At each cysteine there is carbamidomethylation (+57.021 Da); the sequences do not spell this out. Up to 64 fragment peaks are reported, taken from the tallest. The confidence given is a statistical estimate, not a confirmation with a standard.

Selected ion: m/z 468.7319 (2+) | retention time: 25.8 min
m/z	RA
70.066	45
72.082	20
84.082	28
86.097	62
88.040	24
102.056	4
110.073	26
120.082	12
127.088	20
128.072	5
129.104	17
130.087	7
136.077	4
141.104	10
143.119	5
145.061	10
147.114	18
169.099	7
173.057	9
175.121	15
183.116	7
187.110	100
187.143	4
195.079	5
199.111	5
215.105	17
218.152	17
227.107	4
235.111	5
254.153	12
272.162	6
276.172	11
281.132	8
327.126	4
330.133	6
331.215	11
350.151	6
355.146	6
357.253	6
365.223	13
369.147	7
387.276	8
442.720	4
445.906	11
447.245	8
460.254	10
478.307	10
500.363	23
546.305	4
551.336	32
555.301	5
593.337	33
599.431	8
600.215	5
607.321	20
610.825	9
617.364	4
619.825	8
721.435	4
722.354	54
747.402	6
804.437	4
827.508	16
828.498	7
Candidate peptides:
* DVDFEGVR | very strong, 98%
Error: +15.3 ppm; Explained intensity: 32%; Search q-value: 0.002; Taxon: Homo sapiens; Neutral mass: 935.449 Da; Termini: one end was not made by the enzyme; Stretches of unproven order: D1-V2, G6-V7
Explained peaks: a2 (187.110); y6 (722.354); a1 (88.040); immonium V (72.082); y5 (607.321); b2 (215.105); y1 (175.121); immonium F (120.082); y3 (331.215); y4 (460.254); b3 (330.133); immonium E (102.056)

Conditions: The sample was taken from Homo sapiens. Sample conditions: strain: HK-2; material: cells; treatment: sodium oxalate. Digestion of the proteins employed trypsin. MS instrument: Q Exactive | fragmentation: HCD.